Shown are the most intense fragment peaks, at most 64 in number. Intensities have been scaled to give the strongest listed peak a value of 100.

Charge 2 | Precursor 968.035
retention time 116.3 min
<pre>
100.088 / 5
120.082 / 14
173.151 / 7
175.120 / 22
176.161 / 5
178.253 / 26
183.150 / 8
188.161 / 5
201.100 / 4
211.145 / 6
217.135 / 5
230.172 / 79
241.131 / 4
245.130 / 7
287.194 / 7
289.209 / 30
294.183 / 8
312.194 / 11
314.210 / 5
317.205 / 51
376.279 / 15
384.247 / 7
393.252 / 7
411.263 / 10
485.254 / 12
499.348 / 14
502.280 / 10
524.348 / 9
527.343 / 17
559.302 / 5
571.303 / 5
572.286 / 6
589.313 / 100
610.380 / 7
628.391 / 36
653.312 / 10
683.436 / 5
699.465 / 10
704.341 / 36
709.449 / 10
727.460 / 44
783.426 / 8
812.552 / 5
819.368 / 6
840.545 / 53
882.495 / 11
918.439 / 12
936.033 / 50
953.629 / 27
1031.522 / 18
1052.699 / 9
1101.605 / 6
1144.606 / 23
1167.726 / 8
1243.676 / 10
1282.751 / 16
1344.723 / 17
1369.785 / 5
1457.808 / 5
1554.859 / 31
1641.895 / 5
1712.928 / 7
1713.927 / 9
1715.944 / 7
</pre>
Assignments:
589.313  y5-CH4SO
230.172  tag ion
840.545  b6
317.205  b1
936.033  p-CH4SO++
727.460  b5
628.391  b4
704.341  y6-CH4SO
1554.859  y14-CH4SO
289.209  a1
953.629  b7
1144.606  y10-CH4SO
175.120  y1
1031.522  y9-CH4SO
1344.723  y12-CH4SO
527.343  b3
1282.751  b10
499.348  a3
120.082  imm F
918.439  y8-CH4SO
312.194  internal PIT
502.280  y4-CH4SO
709.449  b5-H2O
1243.676  y11-CH4SO
411.263  internal PITV
653.312  y5
699.465  a5
524.348  internal PITVL
1052.699  b8
1167.726  b9
294.183  internal PIT-H2O
610.380  b4-H2O
819.368  y7-CH4SO
314.210  internal ITV
1369.785  b11
1457.808  y13-CH4SO
812.552  a6
Best hit: (+229.16)-SPITVLIVDDSPFM(+15.99)R (prob. 99%)
Chemical formula: C84[13C]4H144N19[15N]O26S
Share of listed intensity explained: 80%
Backbone bonds with an ion: 11 of 14
Protein: Protein-glutamate methylesterase/protein-glutamine glutaminase (cheB, Q24T61)
Protein positions: 6-20
Species: Desulfitobacterium hafniense
Precursor neutral mass: 1934.055 Da

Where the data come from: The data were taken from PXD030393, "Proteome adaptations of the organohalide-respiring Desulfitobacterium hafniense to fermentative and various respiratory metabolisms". The sample material stems from Desulfitobacterium hafniense DCB-2. Experimental condition: strain: DCB-2; material: cells; extract: OFF-Gel peptide fraction; fraction: 01. Digestion: trypsin. Fragmentation by HCD; spectra measured on Orbitrap Fusion Lumos.